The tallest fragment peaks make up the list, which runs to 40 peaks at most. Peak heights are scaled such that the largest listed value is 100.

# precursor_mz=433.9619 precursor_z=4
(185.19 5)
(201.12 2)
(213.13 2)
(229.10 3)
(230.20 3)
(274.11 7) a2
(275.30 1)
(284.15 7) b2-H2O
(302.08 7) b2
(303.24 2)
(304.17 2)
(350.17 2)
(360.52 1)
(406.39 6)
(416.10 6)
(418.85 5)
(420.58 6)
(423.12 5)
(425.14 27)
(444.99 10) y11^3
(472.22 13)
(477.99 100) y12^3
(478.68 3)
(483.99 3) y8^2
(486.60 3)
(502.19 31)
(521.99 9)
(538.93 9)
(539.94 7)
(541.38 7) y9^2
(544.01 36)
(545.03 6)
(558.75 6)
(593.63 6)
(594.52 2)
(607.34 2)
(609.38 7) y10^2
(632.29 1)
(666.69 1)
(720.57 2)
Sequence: DWVDK(+8)DGNHFDQLK(+8)
Conf.: 99%
Formula: C64[13C]12H109N17[15N]4O25; Calculated monoisotopic mass: 1731.8187 Da; Mass error: -0.1 ppm; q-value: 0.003; Protein: Thymidylate synthase (thyA, A6QGX8); Location: 155-168; Measured neutral mass: 1731.818 Da

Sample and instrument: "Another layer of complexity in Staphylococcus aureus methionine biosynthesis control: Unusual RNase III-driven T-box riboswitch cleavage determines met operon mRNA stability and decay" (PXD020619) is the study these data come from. Source species: Staphylococcus aureus subsp. aureus str. Newman. Conditions of this sample: strain: Newman; material: cells; medium: chemically defined medium without methionine; treatment: methionine addition after methionine deprivation; dose: 10 mM methionine. The peptides result from digestion with trypsin. Low-resolution MS/MS; allow 0.5 m/z on fragment masses.